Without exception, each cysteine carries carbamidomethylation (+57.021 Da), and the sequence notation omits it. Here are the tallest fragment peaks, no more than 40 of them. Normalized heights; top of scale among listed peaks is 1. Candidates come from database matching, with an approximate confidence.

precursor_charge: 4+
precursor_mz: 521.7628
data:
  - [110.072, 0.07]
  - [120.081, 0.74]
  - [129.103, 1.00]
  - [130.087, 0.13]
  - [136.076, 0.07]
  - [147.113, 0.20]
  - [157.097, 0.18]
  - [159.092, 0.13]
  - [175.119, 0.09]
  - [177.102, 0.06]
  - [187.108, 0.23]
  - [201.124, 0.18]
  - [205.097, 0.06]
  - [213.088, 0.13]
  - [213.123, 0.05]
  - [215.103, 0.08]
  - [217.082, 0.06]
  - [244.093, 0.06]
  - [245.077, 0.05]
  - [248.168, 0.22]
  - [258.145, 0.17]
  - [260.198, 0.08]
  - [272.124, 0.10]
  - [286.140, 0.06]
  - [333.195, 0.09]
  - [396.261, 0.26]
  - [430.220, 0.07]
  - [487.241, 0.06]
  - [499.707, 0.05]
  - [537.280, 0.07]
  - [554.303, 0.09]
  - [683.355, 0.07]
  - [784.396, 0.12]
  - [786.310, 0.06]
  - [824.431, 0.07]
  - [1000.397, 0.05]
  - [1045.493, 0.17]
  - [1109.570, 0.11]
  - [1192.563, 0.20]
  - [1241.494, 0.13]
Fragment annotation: y1 +R at 175.119; y4 +HIE at 554.303; y5 +E at 683.355; y6 +T at 784.396; y9 +PDL at 1109.570; b2 +FG at 205.097; y4-NH3 at 537.280; a2 at 177.102; int. GDA at 244.093; int. DAV at 286.140; H immonium at 110.072; F immonium at 120.081
Interpretation: FGDAVKDELPDLTEHIER (very likely)
Molecular formula: C91H142N24O32
Calculated monoisotopic mass: 2083.0222 Da
Explained intensity: 27%
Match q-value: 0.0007

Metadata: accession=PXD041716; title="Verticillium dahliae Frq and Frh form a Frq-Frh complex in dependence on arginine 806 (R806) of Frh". Sample: Verticillium dahliae JR2. The sample: strain: JR2; material: mycelium; medium: simulated xylem medium; time: 2 days; extract: GFP pull-down eluate. Digest: trypsin. Analysis was carried out on Q Exactive HF. These are deconvoluted peaks, so an ion of higher charge, the precursor included, can appear at its 1+ m/z.